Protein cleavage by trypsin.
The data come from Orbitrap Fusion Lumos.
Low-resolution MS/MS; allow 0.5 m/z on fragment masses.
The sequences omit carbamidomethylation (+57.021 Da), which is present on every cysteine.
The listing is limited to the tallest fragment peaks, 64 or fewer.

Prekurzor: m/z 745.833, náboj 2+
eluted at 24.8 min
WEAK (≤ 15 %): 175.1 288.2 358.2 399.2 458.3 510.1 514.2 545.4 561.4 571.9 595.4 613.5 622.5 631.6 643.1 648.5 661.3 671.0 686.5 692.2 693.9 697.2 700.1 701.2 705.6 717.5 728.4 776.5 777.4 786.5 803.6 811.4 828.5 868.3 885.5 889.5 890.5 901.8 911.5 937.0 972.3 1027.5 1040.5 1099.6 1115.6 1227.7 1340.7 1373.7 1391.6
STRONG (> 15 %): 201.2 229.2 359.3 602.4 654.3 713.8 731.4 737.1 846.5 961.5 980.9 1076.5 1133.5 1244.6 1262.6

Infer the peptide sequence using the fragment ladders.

Neutral mass 1489.651 Da (precursor m/z 745.833, 2+).

The y ladder begins at 19.018 (water plus a proton) and is read from the C-terminus:
y1 175.1: +156.1 = R
y2 288.2: +113.1 = L/I
y3 359.3: +71.1 = A
y4 458.3: +99.0 = V
y5 545.4: +87.1 = S
y6 602.4: +57.0 = G
y7 731.4: +129.0 = E
y8 846.5: +115.1 = D
y9 961.5: +115.0 = D
y10 1076.5: +115.0 = D
y11 1133.5: +57.0 = G
y12 1262.6: +129.1 = E
y13 1391.6: +129.0 = E
What remains between the final y ion and the whole peptide (MH+)? 99.1 = V

Beginning at a proton (1.007), read the b ions from the N-terminus:
b2 229.2: +228.2 = a gap that may be D + L/I, or E + V, or M + P, or N + N (this step gives no order)
b3 358.2: +129.0 = E

With a calculated mass of 1489.653 Da, VEEGDDDEGSVAIR is the matched peptide. The mass differences alone cannot distinguish L from I.

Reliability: firm
Peak identities: [(175.1, "y1"), (201.2, "a2"), (229.2, "b2"), (288.2, "y2"), (358.2, "b3"), (359.3, "y3"), (458.3, "y4"), (545.4, "y5"), (602.4, "y6"), (731.4, "y7"), (737.1, "precursor-H2O++"), (828.5, "y8-H2O"), (846.5, "y8"), (961.5, "y9"), (1076.5, "y10"), (1115.6, "y11-H2O"), (1133.5, "y11"), (1244.6, "y12-H2O"), (1262.6, "y12"), (1373.7, "y13-H2O"), (1391.6, "y13")]